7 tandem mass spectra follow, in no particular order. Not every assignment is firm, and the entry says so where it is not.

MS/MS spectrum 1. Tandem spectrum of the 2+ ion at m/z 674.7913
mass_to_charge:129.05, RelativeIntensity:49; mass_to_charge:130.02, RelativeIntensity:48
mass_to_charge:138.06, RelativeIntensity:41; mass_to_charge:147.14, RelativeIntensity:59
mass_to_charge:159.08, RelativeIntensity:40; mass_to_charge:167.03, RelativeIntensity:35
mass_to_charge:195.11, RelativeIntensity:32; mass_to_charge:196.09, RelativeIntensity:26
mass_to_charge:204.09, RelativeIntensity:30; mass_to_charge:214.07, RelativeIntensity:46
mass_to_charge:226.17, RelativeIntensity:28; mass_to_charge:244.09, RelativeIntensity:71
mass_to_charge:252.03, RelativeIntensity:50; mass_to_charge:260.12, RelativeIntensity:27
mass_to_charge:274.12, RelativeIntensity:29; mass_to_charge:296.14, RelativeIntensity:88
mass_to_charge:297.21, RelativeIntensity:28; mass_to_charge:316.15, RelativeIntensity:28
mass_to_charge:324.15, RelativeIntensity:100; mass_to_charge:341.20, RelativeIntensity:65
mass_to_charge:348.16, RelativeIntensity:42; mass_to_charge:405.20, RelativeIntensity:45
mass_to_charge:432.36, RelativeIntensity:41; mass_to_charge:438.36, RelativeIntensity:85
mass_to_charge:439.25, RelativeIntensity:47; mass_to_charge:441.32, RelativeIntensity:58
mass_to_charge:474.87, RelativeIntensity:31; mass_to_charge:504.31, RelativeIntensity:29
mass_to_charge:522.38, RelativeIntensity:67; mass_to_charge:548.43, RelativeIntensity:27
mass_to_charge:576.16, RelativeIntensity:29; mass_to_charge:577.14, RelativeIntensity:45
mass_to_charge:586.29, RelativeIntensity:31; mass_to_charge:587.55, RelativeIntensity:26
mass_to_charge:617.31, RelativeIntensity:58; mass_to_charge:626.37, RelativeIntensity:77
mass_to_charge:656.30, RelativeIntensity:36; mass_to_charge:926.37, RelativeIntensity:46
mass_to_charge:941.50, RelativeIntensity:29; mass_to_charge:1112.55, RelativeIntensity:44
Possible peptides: no confident match

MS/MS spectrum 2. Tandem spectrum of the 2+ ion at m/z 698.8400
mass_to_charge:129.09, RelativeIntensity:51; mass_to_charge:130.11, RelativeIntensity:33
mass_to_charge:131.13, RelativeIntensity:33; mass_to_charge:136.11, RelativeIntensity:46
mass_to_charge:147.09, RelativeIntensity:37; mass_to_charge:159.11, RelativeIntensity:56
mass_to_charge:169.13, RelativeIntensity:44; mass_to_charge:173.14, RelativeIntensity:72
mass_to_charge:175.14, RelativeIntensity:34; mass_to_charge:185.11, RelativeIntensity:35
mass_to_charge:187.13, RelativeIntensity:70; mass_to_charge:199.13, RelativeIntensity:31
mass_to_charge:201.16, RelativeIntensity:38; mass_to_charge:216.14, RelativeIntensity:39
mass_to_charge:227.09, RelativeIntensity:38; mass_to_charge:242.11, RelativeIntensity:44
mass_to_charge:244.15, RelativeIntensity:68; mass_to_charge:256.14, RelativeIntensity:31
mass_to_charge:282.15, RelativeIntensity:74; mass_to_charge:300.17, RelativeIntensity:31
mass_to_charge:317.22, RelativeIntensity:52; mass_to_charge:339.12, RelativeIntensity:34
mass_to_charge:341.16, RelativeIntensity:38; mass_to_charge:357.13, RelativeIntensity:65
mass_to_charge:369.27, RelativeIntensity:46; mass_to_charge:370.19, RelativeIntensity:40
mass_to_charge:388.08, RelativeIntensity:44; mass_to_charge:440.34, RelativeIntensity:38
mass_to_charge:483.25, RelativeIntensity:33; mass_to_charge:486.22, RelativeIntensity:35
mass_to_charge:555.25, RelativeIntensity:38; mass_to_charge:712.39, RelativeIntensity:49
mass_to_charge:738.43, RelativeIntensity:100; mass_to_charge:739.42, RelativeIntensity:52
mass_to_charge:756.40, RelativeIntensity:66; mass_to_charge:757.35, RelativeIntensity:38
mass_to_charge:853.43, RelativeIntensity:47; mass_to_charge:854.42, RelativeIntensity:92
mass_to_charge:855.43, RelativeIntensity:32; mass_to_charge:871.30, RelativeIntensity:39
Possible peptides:
1. VSLQDPSALATS[+79.9663]K, likely
2. VSLQDPSALAT[+79.9663]SK, unlikely
Same sequence; the site is what is uncertain.
Fragment assignments for the first candidate:
129.09,y1-H2O
147.09,y1
159.11,a2
169.13,b2-H2O
187.13,b2
216.14,y2-H3PO4
282.15,b3-H2O
300.17,b3
317.22,y3-H3PO4
486.22,y4
756.40,y8-H3PO4
757.35,y7
854.42,y8
855.43,y8 13C

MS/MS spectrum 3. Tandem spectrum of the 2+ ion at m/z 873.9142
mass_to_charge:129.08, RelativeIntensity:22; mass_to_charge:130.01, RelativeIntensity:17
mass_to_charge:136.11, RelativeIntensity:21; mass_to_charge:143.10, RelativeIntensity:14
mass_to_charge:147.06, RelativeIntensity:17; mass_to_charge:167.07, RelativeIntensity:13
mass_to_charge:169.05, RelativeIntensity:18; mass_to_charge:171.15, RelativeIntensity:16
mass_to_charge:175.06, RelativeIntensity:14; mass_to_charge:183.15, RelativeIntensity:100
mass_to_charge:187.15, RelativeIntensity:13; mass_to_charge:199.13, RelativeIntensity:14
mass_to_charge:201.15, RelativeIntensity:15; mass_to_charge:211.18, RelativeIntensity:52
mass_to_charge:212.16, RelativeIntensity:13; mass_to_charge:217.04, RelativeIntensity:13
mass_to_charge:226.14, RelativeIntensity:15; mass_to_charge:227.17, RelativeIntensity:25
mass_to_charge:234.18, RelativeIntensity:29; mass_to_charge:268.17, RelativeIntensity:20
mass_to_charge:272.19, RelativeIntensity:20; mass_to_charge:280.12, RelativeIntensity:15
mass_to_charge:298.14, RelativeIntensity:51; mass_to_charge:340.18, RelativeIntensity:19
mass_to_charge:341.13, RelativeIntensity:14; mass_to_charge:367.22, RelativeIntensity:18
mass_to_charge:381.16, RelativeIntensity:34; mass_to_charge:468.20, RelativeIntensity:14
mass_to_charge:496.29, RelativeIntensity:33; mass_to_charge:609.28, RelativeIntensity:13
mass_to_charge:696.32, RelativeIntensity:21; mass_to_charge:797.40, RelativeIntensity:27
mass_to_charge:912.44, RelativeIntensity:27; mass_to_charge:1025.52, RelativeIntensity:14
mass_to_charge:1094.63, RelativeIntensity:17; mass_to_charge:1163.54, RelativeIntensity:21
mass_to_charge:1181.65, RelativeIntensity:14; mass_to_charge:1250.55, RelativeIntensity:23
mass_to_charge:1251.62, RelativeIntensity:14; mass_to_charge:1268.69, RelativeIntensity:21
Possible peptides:
1. VAPLSSS[+79.9663]LDTSLDFSK, possible
2. VAPLSS[+79.9663]SLDTSLDFSK, unlikely
3. VAPLS[+79.9663]SSLDTSLDFSK, unlikely
Same sequence; the site is what is uncertain.
Fragment assignments for the first candidate:
129.08,y1-H2O
143.10,a2
147.06,y1
171.15,b2
217.04,y2-NH3
234.18,y2
268.17,b3
381.16,y3
468.20,b5
496.29,y4
609.28,y5
696.32,y6
797.40,y7
912.44,y8
1025.52,y9
1094.63,y10-H3PO4
1181.65,y11-H3PO4
1251.62,b12
1268.69,b13-H3PO4 or y12-H3PO4

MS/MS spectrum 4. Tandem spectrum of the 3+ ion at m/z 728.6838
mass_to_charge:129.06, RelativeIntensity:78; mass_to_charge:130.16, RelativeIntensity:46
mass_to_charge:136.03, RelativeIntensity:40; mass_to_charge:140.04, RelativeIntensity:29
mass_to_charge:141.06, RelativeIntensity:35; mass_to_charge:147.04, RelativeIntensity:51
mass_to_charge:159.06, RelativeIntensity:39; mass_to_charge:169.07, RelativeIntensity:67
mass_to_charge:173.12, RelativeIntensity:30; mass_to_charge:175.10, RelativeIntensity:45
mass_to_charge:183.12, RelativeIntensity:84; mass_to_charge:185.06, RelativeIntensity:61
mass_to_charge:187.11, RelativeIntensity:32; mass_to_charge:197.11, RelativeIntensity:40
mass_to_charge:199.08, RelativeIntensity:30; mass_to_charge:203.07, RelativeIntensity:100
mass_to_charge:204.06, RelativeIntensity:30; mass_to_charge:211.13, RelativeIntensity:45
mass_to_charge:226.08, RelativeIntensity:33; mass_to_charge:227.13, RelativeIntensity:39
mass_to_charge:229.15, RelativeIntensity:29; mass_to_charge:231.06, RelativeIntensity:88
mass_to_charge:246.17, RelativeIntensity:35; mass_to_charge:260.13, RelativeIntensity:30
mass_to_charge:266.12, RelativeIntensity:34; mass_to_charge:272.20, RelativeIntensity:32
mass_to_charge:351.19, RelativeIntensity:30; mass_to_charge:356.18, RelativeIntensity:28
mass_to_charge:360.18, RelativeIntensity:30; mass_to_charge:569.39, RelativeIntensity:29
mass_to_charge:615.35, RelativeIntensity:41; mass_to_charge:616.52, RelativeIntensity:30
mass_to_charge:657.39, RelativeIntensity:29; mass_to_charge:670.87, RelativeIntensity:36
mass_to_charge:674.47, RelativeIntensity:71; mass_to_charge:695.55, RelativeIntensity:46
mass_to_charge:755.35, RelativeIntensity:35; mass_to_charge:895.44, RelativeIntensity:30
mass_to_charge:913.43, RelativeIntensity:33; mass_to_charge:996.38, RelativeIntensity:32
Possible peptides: unassigned

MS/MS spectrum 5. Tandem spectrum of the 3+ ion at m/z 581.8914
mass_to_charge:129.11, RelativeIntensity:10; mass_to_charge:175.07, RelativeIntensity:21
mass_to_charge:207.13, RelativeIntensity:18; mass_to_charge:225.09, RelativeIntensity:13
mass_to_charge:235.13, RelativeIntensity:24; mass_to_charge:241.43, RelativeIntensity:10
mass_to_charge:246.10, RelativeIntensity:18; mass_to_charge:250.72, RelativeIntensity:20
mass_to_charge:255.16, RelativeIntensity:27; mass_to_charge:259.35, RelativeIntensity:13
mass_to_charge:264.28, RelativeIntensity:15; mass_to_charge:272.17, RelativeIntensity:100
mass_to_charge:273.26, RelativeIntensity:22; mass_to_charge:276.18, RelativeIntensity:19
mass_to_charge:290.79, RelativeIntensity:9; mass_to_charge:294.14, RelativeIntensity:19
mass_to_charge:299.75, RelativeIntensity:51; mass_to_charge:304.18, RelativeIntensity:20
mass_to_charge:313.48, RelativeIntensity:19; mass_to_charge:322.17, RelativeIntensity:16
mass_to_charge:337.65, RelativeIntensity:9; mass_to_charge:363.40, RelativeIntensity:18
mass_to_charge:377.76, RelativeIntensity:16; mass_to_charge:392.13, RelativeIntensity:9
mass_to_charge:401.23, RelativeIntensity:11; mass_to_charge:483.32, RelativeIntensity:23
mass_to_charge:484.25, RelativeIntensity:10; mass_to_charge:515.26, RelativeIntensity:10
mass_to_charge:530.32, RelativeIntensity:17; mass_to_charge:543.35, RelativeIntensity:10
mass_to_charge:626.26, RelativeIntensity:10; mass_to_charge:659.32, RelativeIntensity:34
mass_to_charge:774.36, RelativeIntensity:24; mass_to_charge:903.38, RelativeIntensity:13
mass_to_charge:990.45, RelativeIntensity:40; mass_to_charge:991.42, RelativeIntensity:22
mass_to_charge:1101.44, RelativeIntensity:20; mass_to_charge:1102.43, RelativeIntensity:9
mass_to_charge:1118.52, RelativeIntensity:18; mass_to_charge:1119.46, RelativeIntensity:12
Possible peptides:
1. HSS[+79.9663]PHQSEDEEEPR, probable
Fragment assignments:
175.07,y1
207.13,b2-H2O
225.09,b2
255.16,y2-NH3
272.17,y2
294.14,b3-H3PO4
377.76,b6++
392.13,b3
401.23,y3
530.32,y4
543.35,b9++
626.26,b5
659.32,y5
774.36,y6
903.38,y7
990.45,y8
991.42,y8 13C
1101.44,y9-NH3
1102.43,y9-NH3 13C
1118.52,y9
1119.46,y9 13C

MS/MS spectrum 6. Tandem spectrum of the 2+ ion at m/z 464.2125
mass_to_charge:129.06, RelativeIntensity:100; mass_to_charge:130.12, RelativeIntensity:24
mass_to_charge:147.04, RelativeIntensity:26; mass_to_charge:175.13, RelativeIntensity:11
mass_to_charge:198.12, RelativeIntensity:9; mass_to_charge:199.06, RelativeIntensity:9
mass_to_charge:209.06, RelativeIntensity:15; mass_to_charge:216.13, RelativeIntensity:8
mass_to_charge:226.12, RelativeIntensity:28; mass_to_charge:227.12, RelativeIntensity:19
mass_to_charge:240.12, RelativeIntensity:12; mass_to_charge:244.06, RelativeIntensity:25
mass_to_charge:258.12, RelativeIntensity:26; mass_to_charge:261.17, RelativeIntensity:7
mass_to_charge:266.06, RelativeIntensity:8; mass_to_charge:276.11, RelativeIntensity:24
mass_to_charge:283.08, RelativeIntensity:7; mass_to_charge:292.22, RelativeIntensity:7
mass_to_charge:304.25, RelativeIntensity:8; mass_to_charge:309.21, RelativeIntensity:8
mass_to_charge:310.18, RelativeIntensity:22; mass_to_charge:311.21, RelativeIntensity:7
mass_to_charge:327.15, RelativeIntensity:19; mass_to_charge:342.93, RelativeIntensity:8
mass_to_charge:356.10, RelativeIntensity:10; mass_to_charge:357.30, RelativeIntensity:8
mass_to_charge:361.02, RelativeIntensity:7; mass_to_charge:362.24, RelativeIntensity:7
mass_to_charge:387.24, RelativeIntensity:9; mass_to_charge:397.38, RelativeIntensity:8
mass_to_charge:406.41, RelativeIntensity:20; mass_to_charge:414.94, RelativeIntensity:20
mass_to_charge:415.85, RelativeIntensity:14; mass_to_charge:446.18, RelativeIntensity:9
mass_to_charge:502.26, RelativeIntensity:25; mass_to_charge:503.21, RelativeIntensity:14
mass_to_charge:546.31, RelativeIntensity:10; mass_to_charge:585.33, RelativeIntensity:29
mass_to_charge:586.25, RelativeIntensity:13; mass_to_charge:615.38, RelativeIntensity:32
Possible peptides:
1. KETSS[+79.9663]APK, possible
2. KETS[+79.9663]SAPK, unlikely
3. KET[+79.9663]SSAPK, unlikely
4. KES[+79.9663]LENK, unlikely
Fragment assignments for the first candidate:
129.06,y1-H2O
147.04,y1
226.12,y2-H2O
240.12,b2-H2O
244.06,y2
258.12,b2
446.18,b4

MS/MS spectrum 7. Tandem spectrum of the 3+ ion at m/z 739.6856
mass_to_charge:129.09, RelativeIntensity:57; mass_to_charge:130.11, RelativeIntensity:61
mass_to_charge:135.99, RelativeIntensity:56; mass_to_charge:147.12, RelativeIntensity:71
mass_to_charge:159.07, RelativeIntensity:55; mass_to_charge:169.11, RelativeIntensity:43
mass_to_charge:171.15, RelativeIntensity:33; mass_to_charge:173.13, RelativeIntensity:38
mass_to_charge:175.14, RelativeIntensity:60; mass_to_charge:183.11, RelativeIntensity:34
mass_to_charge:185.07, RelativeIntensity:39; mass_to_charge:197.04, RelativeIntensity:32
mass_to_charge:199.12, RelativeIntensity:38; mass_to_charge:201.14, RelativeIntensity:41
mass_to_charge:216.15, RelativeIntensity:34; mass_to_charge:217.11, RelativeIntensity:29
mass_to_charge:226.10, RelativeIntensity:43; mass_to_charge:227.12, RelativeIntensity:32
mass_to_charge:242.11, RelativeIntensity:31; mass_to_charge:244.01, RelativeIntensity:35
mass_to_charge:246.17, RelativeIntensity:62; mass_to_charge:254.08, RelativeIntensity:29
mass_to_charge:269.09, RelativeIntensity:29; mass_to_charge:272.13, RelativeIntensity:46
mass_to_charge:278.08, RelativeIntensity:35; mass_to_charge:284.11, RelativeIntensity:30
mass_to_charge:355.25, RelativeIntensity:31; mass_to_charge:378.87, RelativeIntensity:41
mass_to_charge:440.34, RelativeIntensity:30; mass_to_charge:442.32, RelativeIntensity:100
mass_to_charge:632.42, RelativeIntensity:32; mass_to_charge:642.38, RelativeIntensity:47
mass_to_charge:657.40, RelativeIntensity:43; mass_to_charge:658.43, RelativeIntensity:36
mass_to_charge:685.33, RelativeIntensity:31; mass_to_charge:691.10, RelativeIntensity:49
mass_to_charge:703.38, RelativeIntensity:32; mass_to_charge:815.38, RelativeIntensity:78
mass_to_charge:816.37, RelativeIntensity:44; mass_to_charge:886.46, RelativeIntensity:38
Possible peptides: unassigned

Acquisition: In terms of species, the sample is from Mus musculus. Mass spectrometer used: Orbitrap Fusion Lumos. Fragments were measured at unit resolution, so match them within 0.5 m/z.